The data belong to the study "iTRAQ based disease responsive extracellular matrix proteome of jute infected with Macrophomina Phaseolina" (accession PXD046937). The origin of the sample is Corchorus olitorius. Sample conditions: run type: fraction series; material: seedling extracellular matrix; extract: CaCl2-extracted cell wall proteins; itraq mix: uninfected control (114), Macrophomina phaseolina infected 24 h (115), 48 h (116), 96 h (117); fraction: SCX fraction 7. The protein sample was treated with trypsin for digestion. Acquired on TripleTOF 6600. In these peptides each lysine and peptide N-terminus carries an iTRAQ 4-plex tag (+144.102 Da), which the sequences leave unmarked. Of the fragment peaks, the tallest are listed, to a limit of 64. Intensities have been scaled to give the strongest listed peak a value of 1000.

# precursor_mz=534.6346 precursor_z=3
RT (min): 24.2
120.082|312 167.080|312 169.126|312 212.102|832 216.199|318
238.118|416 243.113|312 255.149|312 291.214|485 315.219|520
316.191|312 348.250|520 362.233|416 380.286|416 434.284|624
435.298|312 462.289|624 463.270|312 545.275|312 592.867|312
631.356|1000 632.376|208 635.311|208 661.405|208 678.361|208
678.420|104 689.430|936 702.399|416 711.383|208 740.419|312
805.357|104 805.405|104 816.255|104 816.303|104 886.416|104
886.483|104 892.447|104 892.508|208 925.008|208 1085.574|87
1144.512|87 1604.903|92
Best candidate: VAFLNPNAPVYPR (prob. 0.90)
Theoretical neutral mass: 1600.8847 Da; Organism: Corchorus olitorius; Measured neutral mass: 1600.882 Da
Interpreted peaks: y5 = 631.356, b5 = 689.430, a3 = 434.284, b3 = 462.289, b2 = 315.219, y6 = 702.399, Imm-F = 120.082, y2-17 = 255.149, y5^2 = 316.191